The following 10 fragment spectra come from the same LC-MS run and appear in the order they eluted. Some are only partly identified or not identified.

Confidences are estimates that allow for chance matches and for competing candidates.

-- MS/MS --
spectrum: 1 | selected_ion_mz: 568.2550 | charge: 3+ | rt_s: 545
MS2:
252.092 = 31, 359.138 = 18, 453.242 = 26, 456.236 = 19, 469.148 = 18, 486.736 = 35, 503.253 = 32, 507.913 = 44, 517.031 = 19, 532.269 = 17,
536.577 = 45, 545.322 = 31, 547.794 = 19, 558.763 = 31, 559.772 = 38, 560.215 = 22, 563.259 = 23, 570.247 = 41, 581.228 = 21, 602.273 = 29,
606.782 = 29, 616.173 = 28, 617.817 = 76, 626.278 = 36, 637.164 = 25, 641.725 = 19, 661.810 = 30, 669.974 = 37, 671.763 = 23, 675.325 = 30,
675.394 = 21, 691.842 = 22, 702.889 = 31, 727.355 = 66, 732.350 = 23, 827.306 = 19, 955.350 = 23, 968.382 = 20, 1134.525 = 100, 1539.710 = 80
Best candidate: no peptide assigned

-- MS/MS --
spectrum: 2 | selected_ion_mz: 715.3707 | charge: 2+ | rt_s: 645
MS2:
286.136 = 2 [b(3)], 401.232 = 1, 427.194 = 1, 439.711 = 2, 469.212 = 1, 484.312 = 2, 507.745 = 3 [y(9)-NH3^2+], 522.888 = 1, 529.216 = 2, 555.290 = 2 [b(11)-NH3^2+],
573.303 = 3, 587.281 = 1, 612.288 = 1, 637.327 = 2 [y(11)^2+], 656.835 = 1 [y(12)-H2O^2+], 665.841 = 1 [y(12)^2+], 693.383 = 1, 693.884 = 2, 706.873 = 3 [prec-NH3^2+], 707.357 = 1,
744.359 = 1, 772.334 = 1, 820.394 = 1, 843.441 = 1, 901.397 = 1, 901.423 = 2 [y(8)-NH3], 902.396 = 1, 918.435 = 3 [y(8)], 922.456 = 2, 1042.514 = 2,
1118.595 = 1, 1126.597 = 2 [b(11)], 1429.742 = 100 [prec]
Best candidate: VGELIGGSQREER
Match confidence: probable
Calculated mass: 1428.7321 Da | Precursor error: -3.7 ppm

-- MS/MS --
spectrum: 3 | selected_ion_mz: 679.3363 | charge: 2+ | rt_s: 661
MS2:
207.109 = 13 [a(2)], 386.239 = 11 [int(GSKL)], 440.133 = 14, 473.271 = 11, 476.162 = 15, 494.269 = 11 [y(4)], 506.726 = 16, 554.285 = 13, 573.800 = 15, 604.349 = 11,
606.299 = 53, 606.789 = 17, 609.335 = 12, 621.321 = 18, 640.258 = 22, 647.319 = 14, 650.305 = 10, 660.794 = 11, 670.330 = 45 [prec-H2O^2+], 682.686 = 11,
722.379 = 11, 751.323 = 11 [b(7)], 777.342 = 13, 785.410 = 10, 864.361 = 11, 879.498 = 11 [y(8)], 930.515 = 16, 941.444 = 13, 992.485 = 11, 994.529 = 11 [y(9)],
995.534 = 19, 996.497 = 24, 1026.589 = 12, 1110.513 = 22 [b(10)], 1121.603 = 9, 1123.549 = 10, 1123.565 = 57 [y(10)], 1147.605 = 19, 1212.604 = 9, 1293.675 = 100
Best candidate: FSEDGSKLM(+15.99)VTK
Match confidence: probable
Calculated mass: 1356.6595 Da | Precursor error: -1.1 ppm

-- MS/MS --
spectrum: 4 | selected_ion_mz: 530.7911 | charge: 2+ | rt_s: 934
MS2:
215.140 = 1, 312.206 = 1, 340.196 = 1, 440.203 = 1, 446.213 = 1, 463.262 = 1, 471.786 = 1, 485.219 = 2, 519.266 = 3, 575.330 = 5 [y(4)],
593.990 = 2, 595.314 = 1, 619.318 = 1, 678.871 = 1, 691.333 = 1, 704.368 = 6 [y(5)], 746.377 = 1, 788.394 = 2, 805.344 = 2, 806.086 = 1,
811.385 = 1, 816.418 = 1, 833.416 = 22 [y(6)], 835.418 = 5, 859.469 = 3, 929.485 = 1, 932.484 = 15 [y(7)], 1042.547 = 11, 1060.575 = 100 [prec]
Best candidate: KVEELTWR
Match confidence: probable
Calculated mass: 1059.5713 Da | Precursor error: -3.4 ppm

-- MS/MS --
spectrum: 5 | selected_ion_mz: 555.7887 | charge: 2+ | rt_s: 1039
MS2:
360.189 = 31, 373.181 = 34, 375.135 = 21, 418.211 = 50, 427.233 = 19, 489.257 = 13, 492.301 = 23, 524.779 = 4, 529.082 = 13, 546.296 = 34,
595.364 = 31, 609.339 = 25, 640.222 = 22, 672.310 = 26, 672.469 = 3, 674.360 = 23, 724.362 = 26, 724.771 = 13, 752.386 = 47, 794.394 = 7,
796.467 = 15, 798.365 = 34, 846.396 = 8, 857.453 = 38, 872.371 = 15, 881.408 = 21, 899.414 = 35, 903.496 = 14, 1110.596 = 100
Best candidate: unassigned

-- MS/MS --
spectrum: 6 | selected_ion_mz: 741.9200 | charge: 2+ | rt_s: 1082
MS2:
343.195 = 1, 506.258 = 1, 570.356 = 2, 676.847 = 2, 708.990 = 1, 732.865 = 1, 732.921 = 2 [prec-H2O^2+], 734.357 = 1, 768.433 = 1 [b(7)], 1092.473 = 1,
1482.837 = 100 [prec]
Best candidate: AREQAVILEGAAVR
Match confidence: possible

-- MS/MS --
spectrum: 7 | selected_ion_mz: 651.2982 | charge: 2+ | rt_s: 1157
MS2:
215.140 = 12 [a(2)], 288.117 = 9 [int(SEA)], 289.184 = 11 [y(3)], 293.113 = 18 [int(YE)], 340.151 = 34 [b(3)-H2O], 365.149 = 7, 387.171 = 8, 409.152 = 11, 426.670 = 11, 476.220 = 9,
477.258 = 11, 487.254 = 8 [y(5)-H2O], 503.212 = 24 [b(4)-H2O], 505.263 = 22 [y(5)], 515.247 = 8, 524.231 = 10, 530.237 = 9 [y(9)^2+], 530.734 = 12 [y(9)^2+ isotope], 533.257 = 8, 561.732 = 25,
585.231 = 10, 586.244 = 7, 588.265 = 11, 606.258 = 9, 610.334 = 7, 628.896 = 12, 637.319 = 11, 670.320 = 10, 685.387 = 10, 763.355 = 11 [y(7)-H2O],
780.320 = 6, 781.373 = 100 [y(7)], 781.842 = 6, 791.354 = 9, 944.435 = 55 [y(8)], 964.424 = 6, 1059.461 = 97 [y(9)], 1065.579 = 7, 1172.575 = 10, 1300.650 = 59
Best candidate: EIDYEFSEAAK
Match confidence: confident
Calculated mass: 1300.5823 Da | Precursor error: -0.4 ppm

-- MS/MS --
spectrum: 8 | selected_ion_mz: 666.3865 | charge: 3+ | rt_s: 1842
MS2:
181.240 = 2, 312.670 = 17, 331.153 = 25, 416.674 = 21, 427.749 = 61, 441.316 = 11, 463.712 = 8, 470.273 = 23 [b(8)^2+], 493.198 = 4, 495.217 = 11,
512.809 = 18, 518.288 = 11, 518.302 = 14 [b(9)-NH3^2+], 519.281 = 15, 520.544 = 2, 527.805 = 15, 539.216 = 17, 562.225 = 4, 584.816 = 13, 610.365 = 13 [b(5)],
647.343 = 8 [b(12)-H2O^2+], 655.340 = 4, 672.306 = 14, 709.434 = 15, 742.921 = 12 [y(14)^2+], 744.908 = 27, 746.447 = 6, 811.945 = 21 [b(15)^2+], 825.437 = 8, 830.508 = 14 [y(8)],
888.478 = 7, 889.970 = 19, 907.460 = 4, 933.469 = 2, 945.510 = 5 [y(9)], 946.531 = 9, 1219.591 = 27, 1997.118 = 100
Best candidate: LRKDPLESIDSGVLVVEK
Match confidence: likely

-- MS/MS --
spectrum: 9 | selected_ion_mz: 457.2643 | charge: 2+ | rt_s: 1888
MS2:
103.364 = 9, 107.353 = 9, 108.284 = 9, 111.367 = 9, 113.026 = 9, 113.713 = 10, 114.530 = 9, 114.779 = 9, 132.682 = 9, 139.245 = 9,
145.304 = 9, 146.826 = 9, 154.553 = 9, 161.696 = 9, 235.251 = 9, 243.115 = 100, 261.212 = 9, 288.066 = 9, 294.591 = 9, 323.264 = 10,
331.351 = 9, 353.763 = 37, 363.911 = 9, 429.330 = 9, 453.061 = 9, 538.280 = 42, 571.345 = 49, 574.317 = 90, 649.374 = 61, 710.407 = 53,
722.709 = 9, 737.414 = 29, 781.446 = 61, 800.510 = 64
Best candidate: none found

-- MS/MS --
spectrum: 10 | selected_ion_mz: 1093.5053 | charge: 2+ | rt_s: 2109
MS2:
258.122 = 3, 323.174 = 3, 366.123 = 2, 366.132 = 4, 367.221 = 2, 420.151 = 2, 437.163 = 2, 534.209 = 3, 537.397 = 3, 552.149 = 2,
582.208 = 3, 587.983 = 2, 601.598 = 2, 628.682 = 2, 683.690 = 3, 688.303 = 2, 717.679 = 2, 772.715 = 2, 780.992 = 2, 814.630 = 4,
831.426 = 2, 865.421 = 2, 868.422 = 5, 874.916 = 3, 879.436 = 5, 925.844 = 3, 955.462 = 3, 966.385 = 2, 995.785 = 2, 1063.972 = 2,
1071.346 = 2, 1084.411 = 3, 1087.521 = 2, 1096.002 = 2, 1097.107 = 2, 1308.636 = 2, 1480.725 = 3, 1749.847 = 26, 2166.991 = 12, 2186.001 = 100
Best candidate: unassigned

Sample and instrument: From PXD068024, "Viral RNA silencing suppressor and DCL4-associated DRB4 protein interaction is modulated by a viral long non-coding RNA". The material is from Nicotiana benthamiana. Conditions of this sample: material: leaf; treatment: TurboID-EYFP-p14 (bait); extract: streptavidin enrichment of biotinylated proteins; dose: 200 µM biotin; time: 40 h post-infiltration plus 6 h biotin; method: timsTOF Pro 2, DDA. The peptides result from digestion with trypsin.